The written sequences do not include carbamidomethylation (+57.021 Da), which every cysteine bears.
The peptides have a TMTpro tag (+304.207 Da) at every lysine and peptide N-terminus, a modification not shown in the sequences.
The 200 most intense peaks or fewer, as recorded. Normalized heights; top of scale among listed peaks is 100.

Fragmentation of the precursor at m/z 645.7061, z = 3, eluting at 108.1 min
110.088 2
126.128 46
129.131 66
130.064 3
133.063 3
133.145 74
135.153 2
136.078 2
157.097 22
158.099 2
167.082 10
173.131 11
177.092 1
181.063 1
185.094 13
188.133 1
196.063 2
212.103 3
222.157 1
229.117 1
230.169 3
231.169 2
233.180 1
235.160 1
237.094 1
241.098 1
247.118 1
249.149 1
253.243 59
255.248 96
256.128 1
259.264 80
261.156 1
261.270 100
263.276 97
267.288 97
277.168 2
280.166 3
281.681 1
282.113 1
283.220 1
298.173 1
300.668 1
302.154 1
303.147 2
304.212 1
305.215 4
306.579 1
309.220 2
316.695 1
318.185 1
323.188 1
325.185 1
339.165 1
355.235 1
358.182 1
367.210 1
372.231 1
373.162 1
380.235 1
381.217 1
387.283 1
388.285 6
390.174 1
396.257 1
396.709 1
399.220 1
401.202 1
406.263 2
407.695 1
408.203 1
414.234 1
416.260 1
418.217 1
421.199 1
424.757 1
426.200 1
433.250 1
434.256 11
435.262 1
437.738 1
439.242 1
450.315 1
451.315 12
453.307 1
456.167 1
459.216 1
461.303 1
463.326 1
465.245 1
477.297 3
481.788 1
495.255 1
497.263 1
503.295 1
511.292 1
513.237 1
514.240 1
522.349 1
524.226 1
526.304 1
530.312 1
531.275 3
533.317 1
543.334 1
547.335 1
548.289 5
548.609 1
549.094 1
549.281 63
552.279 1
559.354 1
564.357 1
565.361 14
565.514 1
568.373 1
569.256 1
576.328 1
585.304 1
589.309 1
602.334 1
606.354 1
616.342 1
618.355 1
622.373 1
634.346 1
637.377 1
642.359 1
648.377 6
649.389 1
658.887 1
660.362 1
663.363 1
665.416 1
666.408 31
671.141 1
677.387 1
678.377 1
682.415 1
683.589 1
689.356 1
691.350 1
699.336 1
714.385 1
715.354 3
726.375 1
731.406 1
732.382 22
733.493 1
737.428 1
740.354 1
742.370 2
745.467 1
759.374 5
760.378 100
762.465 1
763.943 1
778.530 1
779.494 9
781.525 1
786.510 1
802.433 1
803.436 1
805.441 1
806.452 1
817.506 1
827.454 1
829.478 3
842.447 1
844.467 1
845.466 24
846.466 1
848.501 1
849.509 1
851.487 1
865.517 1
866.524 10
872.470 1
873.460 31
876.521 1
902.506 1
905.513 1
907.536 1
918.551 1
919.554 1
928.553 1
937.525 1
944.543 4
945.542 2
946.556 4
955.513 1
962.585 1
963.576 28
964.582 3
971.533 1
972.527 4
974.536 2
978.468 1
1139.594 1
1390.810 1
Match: EDPNLVPSITNK
Probability correct: 0.99
Formula: C73[13C]14H145N17[15N]4O27 | Calculated mass: 1934.0970 Da | Intensity explained: 45% | Source protein: Cytochrome c oxidase subunit 5B, mitochondrial (LOC100768321, G3H1Q7) | Position in protein: 75-86 | Stretches of unproven order: P3-N4
Peaks accounted for:
- 126.128: reporter ion
- 129.131: reporter ion
- 133.145: reporter ion
- 135.153: reporter ion
- 280.166: int. PSI-H2O
- 298.173: int. PSI
- 305.215: cleaved tag
- 325.185: int. PNL
- 399.220: int. PSIT
- 406.263: a1
- 424.757: y5-H2O^2
- 434.256: b1
- 435.262: b1 isotope
- 451.315: y1
- 531.275: b2-H2O
- 549.281: b2
- 565.361: y2
- 666.408: y3
- 732.382: a4
- 742.370: b4-H2O
- 760.378: b4
- 762.465: y4-NH3
- 779.494: y4
- 845.466: a5
- 846.466: a5 isotope
- 866.524: y5
- 873.460: b5
- 946.556: y6-NH3
- 963.576: y6
- 964.582: y6 isotope
- 972.527: b6
- 1139.594: b8-NH3

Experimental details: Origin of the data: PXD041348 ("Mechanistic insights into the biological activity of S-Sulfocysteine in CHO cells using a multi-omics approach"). The origin of the sample is Cricetulus griseus. Conditions of this sample: run type: fraction series; strain: CHO-K1 GS; material: cells; extract: tryptic peptides, high pH reversed-phase fraction; fraction: fraction 2. Protein cleavage by trypsin. MS/MS acquired on timsTOF Pro.